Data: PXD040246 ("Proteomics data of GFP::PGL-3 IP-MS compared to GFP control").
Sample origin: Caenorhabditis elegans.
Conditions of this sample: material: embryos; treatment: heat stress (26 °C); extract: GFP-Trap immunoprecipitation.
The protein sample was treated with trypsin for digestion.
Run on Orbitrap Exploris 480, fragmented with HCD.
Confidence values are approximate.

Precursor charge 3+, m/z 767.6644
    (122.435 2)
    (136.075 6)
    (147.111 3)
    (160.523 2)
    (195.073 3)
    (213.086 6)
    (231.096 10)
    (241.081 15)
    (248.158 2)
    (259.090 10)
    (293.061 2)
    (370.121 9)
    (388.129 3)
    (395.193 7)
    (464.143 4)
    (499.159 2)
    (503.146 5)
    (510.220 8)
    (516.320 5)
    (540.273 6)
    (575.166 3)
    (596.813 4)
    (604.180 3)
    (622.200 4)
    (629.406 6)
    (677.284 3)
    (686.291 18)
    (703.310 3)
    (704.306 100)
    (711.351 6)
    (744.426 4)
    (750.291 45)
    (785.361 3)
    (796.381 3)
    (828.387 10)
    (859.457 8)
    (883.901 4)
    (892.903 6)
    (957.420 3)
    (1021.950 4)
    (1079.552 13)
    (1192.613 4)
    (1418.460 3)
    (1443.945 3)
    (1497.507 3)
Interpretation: EEEEESM(+15.99)NDIGYDDLGGVRK (99%)
Calculated mass: 2299.9751 Da; Precursor mass error: -1.6 ppm; Share of listed intensity explained: 39%; Bond coverage: 12 of 19; Source protein: Transitional endoplasmic reticulum ATPase homolog 1 (cdc-48.1, P54811); Protein positions: 198-217; Neutral mass: 2299.971 Da
Annotation:
| m/z | ion |
|---|---|
| 136.075 | immonium Y |
| 147.111 | y1 |
| 231.096 | a2 |
| 241.081 | b2-H2O |
| 259.090 | b2 |
| 370.121 | b3-H2O |
| 388.129 | b3 |
| 464.143 | int SM(+15.99)ND |
| 499.159 | b4-H2O |
| 516.320 | y5 |
| 540.273 | y10++ |
| 596.813 | y11++ |
| 629.406 | y6 |
| 711.351 | y13++ |
| 744.426 | y7 |
| 796.381 | y15-CH4SO++ |
| 828.387 | y15++ |
| 859.457 | y8 |
| 883.901 | y16-H2O++ |
| 892.903 | y16++ |
| 957.420 | y17++ |
| 1021.950 | y18++ |
| 1079.552 | y10 |
| 1192.613 | y11 |